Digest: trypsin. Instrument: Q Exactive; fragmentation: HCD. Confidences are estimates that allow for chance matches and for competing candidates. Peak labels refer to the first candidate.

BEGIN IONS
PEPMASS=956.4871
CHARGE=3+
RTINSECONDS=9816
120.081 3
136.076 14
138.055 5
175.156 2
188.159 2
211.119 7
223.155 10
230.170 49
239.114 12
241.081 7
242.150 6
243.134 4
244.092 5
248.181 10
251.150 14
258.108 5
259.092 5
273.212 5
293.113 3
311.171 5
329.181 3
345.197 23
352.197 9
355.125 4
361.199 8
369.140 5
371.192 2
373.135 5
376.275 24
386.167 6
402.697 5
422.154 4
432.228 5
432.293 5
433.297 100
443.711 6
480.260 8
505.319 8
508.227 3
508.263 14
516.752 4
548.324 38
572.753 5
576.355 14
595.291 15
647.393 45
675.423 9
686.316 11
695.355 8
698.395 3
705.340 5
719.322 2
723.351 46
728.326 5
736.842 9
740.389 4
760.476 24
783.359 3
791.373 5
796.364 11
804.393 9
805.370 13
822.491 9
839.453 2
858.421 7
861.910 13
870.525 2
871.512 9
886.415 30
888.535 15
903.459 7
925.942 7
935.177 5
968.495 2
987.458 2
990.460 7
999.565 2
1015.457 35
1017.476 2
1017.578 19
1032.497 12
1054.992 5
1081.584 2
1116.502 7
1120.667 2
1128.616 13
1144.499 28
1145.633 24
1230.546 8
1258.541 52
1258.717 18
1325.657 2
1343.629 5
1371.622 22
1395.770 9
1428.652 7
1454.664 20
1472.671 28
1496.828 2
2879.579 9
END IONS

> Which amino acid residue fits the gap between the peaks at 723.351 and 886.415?
The match is tyrosine (Y): gap 163.064, residue mass 163.063.

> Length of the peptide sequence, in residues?
It has 20 residues.

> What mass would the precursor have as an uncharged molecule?
Using (m/z − 1.00728) × 3, the mass is 2866.439 Da.

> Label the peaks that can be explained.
[(376.275, "y1"), (433.297, "y2"), (548.324, "y3"), (647.393, "y4"), (760.476, "y5"), (888.535, "y6"), (1017.578, "y7"), (1145.633, "y8"), (1258.717, "y9"), (1395.770, "y10"), (698.395, "y10^2"), (1496.828, "y11"), (345.197, "b1"), (508.263, "b2"), (595.291, "b3"), (723.351, "b4"), (886.415, "b5"), (1015.457, "b6"), (1144.499, "b7"), (1258.541, "b8"), (1371.622, "b9"), (1472.671, "b10"), (805.370, "b11^2"), (861.910, "b12^2"), (925.942, "b13^2"), (990.460, "b14^2"), (870.525, "y6-H2O"), (871.512, "y6-NH3"), (999.565, "y7-H2O"), (1128.616, "y8-NH3"), (705.340, "b4-H2O"), (1454.664, "b10-H2O"), (796.364, "b11-H2O^2"), (480.260, "a2"), (695.355, "a4"), (858.421, "a5"), (987.458, "a6"), (1116.502, "a7"), (1230.546, "a8"), (1343.629, "a9"), (211.119, "internal-TH-CO"), (223.155, "internal-HL-CO"), (239.114, "internal-TH"), (241.081, "internal-EE-H2O"), (242.150, "internal-LQ"), (244.092, "internal-EN"), (251.150, "internal-HL"), (258.108, "internal-QE"), (259.092, "internal-EE"), (293.113, "internal-YE"), (311.171, "internal-NIT-H2O"), (329.181, "internal-NIT"), (352.197, "internal-ITH"), (355.125, "internal-EEN-H2O"), (371.192, "internal-LQE"), (373.135, "internal-EEN"), (386.167, "internal-QEQ"), (422.154, "internal-YEE"), (136.076, "imm(Y)"), (230.170, "intact tag")]

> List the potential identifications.
1. (tmt)-DYSQYEENITHLQEQIVDGK(tmt) - confident, 99%

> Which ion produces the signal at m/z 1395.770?
The peak at m/z 1395.770 is the ion y10, which here means the last 10 residues (HLQEQIVDGK), charge 1+.

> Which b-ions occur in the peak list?
b1, b2, b3, b4, b5, b6, b7, b8, b9, b10, b11, b12, b13 and b14.

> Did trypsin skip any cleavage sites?
Count: 0.